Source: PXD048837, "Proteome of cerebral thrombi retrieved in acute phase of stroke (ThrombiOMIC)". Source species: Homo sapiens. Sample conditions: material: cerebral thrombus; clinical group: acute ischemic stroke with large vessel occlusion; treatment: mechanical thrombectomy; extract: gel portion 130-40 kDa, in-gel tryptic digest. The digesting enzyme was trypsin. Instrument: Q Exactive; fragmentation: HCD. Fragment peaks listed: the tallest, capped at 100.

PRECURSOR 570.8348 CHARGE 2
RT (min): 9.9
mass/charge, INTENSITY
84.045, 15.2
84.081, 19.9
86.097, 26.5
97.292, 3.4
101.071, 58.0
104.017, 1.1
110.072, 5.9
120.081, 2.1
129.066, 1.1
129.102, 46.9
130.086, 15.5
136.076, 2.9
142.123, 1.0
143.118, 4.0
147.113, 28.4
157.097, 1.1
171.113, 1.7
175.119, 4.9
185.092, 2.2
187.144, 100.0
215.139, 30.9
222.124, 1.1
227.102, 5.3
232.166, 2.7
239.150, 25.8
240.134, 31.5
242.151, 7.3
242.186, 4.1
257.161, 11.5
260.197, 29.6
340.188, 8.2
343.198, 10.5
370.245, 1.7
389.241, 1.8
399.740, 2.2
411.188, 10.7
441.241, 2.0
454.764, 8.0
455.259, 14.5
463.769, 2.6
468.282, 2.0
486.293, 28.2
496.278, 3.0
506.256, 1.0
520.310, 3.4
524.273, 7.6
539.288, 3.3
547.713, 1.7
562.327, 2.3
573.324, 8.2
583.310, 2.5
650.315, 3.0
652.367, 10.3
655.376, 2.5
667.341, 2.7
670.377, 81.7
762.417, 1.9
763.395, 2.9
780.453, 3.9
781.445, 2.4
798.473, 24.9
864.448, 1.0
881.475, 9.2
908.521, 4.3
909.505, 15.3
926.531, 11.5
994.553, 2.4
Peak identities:
147.113,y1
260.197,y2
389.241,y3
486.293,y4
573.324,y5
670.377,y6
798.473,y7
399.740,y7^2
926.531,y8
463.769,y8^2
520.310,y9^2
215.139,b2
343.198,b3
655.376,b6
881.475,b8
441.241,b8^2
994.553,b9
129.102,y1-H2O
130.086,y1-NH3
242.186,y2-H2O
468.282,y4-H2O
652.367,y6-H2O
781.445,y7-NH3
908.521,y8-H2O
909.505,y8-NH3
454.764,y8-H2O^2
455.259,y8-NH3^2
864.448,b8-NH3
187.144,a2
562.327,p-NH3^2
157.097,int(PS-CO)
185.092,int(PS)
227.102,int(PE)
242.151,int(LQ)
257.161,int(QK)
340.188,int(PEL)
370.245,int(LQK)
411.188,int(PSPE)
524.273,int(PSPEL)
84.045,E-H2O immonium
84.081,K-NH3 immonium
86.097,L/I immonium
101.071,Q immonium
Peptide candidates:
1) TLQKPSPELK, 99%
Mods: none
Matched intensity: 86%
Bond coverage: 9 of 9
Protein: Talin-1 (TLN1, Q9Y490)
Taxon: Homo sapiens
Stretches of unproven order: none